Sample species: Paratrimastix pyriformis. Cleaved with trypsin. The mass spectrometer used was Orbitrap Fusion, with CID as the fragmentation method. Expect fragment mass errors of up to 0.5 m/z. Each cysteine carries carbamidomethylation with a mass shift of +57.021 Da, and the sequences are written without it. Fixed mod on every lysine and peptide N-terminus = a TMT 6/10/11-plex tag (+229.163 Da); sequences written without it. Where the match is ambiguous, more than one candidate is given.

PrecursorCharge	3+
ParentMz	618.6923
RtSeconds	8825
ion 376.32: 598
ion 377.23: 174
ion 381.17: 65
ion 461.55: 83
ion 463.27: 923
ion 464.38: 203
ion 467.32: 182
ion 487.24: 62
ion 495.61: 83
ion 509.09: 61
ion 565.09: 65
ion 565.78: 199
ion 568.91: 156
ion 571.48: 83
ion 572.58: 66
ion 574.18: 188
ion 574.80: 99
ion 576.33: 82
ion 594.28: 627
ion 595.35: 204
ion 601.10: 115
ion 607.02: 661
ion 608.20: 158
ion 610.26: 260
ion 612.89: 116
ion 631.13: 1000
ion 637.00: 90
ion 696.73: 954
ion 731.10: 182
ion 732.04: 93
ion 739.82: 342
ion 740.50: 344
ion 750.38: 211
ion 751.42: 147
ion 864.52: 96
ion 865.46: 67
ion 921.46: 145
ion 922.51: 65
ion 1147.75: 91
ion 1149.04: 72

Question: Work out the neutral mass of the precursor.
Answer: It comes to 1853.055 Da, via (m/z − 1.00728) × 3.

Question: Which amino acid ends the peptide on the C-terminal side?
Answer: K, lysine.

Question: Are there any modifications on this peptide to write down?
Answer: No, none to report.

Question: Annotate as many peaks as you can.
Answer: 376.32 -> y1; 463.27 -> y2; 594.28 -> y3; 467.32 -> y6(2+); 495.61 -> y7(2+); 750.38 -> b4; 864.52 -> b5; 921.46 -> b6; 461.55 -> b6(2+); 574.18 -> b8(2+); 631.13 -> b9(2+); 696.73 -> b10(2+); 576.33 -> y3-H2O; 731.10 -> b11-H2O(2+) or y11-NH3(2+); 739.82 -> b11(2+) or y11(2+); 612.89 -> p-H2O(3+); 464.38 -> y2 iso1; 595.35 -> y3 iso1; 865.46 -> b5 iso1; 922.51 -> b6 iso1

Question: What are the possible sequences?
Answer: FFLINGPEIMSK
Confidence: secure, 99%

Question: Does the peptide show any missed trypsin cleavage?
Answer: No missed cleavages.